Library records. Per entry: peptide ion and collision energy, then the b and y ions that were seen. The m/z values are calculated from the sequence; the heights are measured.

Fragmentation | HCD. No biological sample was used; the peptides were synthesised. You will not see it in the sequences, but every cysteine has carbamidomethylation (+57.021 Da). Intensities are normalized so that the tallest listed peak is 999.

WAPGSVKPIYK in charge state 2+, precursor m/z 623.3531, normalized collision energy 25
147.113; 21 = y(1)
258.124; 77 = b(2)
310.176; 11 = y(2)
355.176; 2 = b(3)
412.198; 2 = b(4)
417.758; 4 = y(7)^2+
423.260; 1 = y(3)
446.269; 7 = y(8)^2+
494.795; 999 = y(9)^2+
499.230; 2 = b(5)
520.313; 18 = y(4)
530.313; 54 = y(10)^2+
550.300; 1 = b(10)^2+
598.298; 3 = b(6)
648.408; 8 = y(5)
726.393; 1 = b(7)
747.476; 6 = y(6)
834.508; 7 = y(7)
891.530; 16 = y(8)
936.530; 3 = b(9)
988.583; 116 = y(9)
1059.620; 5 = y(10)
1099.594; 5 = b(10)

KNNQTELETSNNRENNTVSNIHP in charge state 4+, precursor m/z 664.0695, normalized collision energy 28
116.071; 216 = y(1)
253.130; 245 = y(2)
358.172; 128 = b(6)^2+
479.235; 154 = b(8)^2+
485.247; 133 = b(4)
567.289; 946 = y(5)
586.294; 194 = b(5)
640.821; 108 = y(11)^2+
663.307; 287 = b(17)^3+
666.357; 440 = y(6)
697.842; 172 = y(12)^2+
715.337; 980 = b(6)
754.864; 270 = y(13)^2+
767.405; 159 = y(7)
798.380; 532 = y(14)^2+
828.421; 395 = b(7)
848.904; 999 = y(15)^2+
881.448; 122 = y(8)
886.912; 137 = b(15)^2+
913.425; 313 = y(16)^2+
943.933; 157 = b(16)^2+
957.464; 276 = b(8)
969.967; 164 = y(17)^2+
994.457; 138 = b(17)^2+

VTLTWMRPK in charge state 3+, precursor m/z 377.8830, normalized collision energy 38
147.113; 667 = y(1)
201.123; 166 = b(2)
244.166; 794 = y(2)
359.197; 24 = y(5)^2+
400.267; 254 = y(3)
466.263; 53 = y(7)^2+
531.307; 999 = y(4)
717.386; 840 = y(5)
818.434; 923 = y(6)
931.518; 35 = y(7)